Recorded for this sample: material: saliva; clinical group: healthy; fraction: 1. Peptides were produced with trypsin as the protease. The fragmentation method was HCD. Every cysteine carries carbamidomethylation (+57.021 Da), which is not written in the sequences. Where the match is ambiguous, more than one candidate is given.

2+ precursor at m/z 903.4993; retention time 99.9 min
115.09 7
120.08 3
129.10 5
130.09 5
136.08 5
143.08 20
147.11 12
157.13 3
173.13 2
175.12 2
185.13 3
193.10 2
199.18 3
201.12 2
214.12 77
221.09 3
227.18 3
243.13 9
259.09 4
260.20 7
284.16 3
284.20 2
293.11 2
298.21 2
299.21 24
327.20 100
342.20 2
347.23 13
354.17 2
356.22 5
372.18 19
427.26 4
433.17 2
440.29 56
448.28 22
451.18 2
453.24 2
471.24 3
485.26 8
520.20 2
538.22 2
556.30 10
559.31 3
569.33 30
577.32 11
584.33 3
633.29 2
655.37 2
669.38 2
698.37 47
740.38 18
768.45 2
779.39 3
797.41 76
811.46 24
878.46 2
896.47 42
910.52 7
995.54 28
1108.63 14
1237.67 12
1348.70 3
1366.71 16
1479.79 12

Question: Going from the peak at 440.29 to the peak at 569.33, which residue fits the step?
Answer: Subtraction gives 129.04, which matches the residue mass of glutamate (E) (129.04).

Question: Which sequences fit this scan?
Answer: [Carbamyl]-VAIIEELVVGYETSLK
How sure: 0.99

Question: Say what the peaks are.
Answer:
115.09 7 a1
120.08 3 ?
129.10 5 y1-H2O
130.09 5 y1-NH3
136.08 5 immonium Y
143.08 20 b1
147.11 12 y1
157.13 3 internal AI-CO
173.13 2 internal SL-CO
175.12 2 ?
185.13 3 internal AI
193.10 2 internal GY-CO
199.18 3 internal II-CO
201.12 2 internal SL
214.12 77 b2
221.09 3 internal GY
227.18 3 internal II
243.13 9 internal IE
259.09 4 internal EE
260.20 7 y2
284.16 3 ?
284.20 2 ?
293.11 2 internal YE
298.21 2 internal AII
299.21 24 a3
327.20 100 b3
342.20 2 internal ELV
347.23 13 y3
354.17 2 internal IEE-H2O
356.22 5 internal IIE
372.18 19 internal IEE
427.26 4 internal AIIE
433.17 2 ?
440.29 56 b4
448.28 22 y4
451.18 2 internal GYET
453.24 2 ?
471.24 3 internal EELV
485.26 8 internal IIEE
520.20 2 ?
538.22 2 ?
556.30 10 ?
559.31 3 y5-H2O
569.33 30 b5
577.32 11 y5
584.33 3 ?
633.29 2 ?
655.37 2 ?
669.38 2 ?
698.37 47 b6
740.38 18 y6
768.45 2 ?
779.39 3 y7-H2O
797.41 76 y7
811.46 24 b7
878.46 2 y8-H2O
896.47 42 y8
910.52 7 b8
995.54 28 y9
1108.63 14 y10
1237.67 12 y11
1348.70 3 y12-H2O
1366.71 16 y12
1479.79 12 y13

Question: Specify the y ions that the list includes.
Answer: y1, y2, y3, y4, y5, y6, y7, y8, y9, y10, y11, y12 and y13.

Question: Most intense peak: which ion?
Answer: Ion: b3. m/z: 327.20. Corresponds to the first 3 residues (VAI), charge 1+.

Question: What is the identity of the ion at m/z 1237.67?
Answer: The identity of the m/z 1237.67 peak is y11: the last 11 residues (ELVVGYETSLK), charge 1+.

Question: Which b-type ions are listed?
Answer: b1, b2, b3, b4, b5, b6, b7 and b8.